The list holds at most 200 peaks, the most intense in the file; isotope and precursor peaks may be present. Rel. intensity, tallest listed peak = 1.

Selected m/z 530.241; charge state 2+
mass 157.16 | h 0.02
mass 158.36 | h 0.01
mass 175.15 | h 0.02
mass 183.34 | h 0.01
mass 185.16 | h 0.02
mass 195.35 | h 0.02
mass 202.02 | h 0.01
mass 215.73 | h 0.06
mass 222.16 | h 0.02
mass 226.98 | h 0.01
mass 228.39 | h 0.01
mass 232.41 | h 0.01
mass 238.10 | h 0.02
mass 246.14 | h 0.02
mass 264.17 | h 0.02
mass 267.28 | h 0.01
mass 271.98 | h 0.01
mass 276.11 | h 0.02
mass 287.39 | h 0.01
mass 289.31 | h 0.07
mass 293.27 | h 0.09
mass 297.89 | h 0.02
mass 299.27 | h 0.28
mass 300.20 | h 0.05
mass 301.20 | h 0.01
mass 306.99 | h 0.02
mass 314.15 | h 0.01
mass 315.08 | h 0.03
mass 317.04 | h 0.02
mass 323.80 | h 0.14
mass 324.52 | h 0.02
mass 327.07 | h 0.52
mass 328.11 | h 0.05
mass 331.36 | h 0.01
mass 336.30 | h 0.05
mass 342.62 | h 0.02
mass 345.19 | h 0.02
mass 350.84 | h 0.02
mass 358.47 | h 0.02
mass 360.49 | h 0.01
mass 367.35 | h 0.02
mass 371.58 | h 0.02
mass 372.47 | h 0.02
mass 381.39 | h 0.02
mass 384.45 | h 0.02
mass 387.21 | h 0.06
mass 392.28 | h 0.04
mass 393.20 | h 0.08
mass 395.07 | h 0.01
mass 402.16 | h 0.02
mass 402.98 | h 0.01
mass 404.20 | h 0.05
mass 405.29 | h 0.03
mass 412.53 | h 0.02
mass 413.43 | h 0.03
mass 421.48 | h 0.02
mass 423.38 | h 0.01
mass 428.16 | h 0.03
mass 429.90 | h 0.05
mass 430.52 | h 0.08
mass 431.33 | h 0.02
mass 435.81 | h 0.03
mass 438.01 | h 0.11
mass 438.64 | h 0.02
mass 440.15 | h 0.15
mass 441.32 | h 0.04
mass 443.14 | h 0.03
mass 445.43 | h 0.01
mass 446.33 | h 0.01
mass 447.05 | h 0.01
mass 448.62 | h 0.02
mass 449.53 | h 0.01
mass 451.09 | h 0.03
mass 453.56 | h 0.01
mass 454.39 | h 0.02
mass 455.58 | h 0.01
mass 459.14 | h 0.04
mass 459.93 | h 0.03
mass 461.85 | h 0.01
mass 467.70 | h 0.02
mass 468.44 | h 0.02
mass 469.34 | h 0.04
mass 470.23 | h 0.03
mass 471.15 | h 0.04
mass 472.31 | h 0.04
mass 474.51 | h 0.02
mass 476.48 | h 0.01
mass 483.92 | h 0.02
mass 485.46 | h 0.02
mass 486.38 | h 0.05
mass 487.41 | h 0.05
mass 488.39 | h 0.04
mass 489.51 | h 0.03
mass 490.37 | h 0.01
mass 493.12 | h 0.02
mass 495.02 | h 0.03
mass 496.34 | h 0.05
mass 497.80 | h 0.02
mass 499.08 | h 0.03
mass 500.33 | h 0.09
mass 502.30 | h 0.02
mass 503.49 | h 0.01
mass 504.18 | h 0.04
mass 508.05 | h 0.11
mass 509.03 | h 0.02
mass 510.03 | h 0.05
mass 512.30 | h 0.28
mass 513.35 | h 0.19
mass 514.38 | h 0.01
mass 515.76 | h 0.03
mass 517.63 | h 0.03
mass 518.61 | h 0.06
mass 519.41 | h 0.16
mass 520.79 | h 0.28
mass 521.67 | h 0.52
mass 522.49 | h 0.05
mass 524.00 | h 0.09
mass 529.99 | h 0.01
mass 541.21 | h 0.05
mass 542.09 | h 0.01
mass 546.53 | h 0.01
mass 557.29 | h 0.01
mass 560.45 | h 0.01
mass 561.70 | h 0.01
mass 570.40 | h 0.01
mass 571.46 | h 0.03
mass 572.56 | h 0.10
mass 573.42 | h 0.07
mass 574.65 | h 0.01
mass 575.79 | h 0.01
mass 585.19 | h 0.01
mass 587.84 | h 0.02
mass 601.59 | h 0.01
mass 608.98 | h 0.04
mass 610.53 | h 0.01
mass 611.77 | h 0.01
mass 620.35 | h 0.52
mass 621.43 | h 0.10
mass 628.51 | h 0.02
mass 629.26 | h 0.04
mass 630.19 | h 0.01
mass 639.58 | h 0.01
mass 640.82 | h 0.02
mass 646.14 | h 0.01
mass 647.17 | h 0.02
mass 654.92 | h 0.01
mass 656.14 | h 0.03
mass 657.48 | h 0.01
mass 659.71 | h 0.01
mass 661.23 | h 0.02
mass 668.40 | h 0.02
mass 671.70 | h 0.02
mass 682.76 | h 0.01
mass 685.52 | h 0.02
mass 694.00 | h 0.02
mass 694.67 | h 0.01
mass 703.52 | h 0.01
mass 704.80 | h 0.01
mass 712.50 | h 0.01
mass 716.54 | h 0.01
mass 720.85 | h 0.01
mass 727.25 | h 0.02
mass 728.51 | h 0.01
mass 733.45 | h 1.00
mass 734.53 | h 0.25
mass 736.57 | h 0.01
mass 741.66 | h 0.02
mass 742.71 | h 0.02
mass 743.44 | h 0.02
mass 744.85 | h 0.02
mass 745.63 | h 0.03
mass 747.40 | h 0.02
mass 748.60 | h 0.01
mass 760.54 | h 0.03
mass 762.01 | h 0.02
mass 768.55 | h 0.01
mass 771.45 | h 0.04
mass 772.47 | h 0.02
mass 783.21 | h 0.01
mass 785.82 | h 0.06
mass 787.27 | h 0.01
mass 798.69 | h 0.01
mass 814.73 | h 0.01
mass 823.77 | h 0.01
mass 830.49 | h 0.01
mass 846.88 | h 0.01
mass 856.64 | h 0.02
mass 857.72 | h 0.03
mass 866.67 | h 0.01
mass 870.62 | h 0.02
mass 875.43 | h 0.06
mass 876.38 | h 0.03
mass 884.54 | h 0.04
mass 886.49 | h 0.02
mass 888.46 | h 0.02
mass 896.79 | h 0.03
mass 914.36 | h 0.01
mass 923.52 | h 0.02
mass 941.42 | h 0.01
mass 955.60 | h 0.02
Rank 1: YYITDDNR 0.99
Theoretical neutral mass: 1058.4669 Da; Cleavages seen: 5 of 7; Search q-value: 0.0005
Peak assignments:
| m/z | ion |
|---|---|
| 289.31 | y2 |
| 299.27 | a2 |
| 327.07 | b2 |
| 404.20 | y3 |
| 440.15 | b3 |
| 441.32 | b3 isotope |
| 519.41 | y4 |
| 521.67 | precursor-H2O++ |
| 620.35 | y5 |
| 621.43 | y5 isotope |
| 733.45 | y6 |
| 734.53 | y6 isotope |
| 771.45 | b6 |
| 772.47 | b6 isotope |

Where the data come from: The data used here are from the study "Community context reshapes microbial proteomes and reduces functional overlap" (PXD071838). The digest was prepared with trypsin. The technique used to fragment the peptides was CID. Fragments were measured at unit resolution, so match them within 0.5 m/z.